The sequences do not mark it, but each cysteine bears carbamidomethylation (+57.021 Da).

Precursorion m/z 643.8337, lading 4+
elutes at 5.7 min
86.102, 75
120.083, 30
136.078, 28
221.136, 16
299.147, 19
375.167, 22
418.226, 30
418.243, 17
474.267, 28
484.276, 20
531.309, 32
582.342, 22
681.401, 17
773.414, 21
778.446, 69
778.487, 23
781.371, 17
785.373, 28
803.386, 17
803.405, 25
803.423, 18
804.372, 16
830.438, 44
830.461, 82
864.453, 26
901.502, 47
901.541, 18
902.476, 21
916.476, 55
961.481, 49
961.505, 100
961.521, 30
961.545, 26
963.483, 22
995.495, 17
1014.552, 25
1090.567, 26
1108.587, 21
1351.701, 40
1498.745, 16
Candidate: ASLDLSGHLTIENFLPYNLNNVK (high, 90%)
Mods: none | Formula: C116H182N30O36 | Intensity explained: 30% | Cleavages seen: 8 of 22 | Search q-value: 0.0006 | Order taken from the database: A1-H8, L9-T10, E12-N13, Y17-L19, N20-K23
Fragment annotation:
86.102, 75 (n/a)
120.083, 30 (imm(F))
136.078, 28 (imm(Y))
221.136, 16 (n/a)
299.147, 19 (n/a)
375.167, 22 (internal-PYN)
418.226, 30 (n/a)
418.243, 17 (n/a)
474.267, 28 (y4)
484.276, 20 (n/a)
531.309, 32 (n/a)
582.342, 22 (n/a)
681.401, 17 (n/a)
773.414, 21 (n/a)
778.446, 69 (n/a)
778.487, 23 (n/a)
781.371, 17 (b8)
785.373, 28 (n/a)
803.386, 17 (n/a)
803.405, 25 (n/a)
803.423, 18 (n/a)
804.372, 16 (n/a)
830.438, 44 (n/a)
830.461, 82 (n/a)
864.453, 26 (y7)
901.502, 47 (n/a)
901.541, 18 (n/a)
902.476, 21 (n/a)
916.476, 55 (n/a)
961.481, 49 (n/a)
961.505, 100 (y8)
961.521, 30 (n/a)
961.545, 26 (n/a)
963.483, 22 (n/a)
995.495, 17 (b10)
1014.552, 25 (n/a)
1090.567, 26 (b11-H2O)
1108.587, 21 (b11)
1351.701, 40 (b13)
1498.745, 16 (b14)
Further peaks fit a co-eluting peptide: FTGVGGQGVLLAGEILAEAK/3 at m/z 644.02, with 418.226 y4 | 531.309 y5 | 803.405 b9 | 830.461 y8

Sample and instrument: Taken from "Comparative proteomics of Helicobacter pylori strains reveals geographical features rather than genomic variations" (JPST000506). Experimental condition: organism: Helicobacter pylori. The peptides come from proteins digested with trypsin.